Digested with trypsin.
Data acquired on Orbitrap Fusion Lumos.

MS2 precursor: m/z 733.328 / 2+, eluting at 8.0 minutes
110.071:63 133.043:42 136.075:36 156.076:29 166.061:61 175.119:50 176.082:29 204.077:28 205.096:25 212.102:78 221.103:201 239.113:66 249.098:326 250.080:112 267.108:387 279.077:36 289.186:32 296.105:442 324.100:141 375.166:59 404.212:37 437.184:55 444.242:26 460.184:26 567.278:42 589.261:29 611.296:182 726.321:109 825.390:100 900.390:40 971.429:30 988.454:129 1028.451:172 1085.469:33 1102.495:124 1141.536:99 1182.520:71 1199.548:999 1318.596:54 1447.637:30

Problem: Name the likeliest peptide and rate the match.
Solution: EHPNYVDC(cam)YLR
Confidence in the match: 99%

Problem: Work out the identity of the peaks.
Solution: 175.119 = y1 | 611.296 = y4 | 726.321 = y5 | 825.390 = y6 | 988.454 = y7 | 1102.495 = y8 | 1199.548 = y9 | 267.108 = b2 | 971.429 = y7-NH3 | 1085.469 = y8-NH3 | 1182.520 = y9-NH3 | 1318.596 = y10-H2O | 249.098 = b2-H2O | 239.113 = a2 | 212.102 = internal-PN | 296.105 = internal-C(cam)Y-CO | 324.100 = internal-C(cam)Y | 375.166 = internal-PNY | 437.184 = internal-C(cam)YL | 589.261 = internal-PNYVD | 110.071 = imm H | 133.043 = imm C(cam) | 136.075 = imm Y

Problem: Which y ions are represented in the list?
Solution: y1, y4, y5, y6, y7, y8 and y9.